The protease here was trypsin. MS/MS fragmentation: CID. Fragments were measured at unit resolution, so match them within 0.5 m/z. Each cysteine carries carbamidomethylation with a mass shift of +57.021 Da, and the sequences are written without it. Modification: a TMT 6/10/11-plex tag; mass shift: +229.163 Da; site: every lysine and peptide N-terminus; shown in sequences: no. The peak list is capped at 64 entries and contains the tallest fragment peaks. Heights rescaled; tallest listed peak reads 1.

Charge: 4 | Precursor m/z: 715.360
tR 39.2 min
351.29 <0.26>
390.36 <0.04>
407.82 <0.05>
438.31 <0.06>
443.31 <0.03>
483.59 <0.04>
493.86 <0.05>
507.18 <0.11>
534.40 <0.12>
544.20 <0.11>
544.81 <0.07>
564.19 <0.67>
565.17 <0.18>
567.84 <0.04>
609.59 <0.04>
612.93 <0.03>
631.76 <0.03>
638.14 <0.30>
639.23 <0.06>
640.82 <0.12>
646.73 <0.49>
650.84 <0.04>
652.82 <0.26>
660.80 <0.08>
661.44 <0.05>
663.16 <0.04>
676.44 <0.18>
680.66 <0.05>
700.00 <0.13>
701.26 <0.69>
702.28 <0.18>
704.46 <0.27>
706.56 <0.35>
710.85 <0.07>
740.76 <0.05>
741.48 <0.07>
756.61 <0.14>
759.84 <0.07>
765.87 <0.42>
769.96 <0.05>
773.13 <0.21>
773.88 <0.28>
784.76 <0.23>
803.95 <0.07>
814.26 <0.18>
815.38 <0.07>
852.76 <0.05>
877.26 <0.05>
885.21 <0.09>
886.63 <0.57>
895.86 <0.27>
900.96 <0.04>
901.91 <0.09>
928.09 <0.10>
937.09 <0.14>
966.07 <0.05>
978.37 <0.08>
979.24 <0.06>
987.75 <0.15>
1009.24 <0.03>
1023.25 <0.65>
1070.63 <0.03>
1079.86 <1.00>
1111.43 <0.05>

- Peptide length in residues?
  25 amino acid residues.

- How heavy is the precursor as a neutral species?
  By the relation M = (m/z − 1.00728) × 4, M is 2857.411 Da.

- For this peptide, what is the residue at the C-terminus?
  Arginine, written R.

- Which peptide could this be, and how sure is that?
  #1 SASYPCATPRPGAPETTALHGGFQR (confidence 0.99)

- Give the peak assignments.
  y6^2+	351.29
y7^2+	407.82
y8^2+	443.31
y9^2+	493.86
y4	507.18
b8^2+	534.40
y10^2+	544.20
y5	564.19
y5 M+1	565.17
b4	638.14
b4 M+1	639.23
b10^2+	660.80
y6	701.26
y6 M+1	702.28
b20^3+	765.87
y15^2+	769.96
b13^2+	773.88
b21^3+	784.76
y7	814.26
y7 M+1	815.38
y8	885.21
b15^2+	886.63
b16-H2O^2+	928.09
b16^2+	937.09
b17^2+	987.75
b18^2+	1023.25
b19^2+	1079.86

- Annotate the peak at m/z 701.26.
  The signal at m/z 701.26 corresponds to y6, namely the last 6 residues (HGGFQR), charge 1+.

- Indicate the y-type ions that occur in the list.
  y4, y5, y6, y7, y8, y9, y10 and y15.

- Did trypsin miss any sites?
  Zero.

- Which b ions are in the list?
  b4, b8, b10, b13, b15, b16, b17, b18, b19, b20 and b21.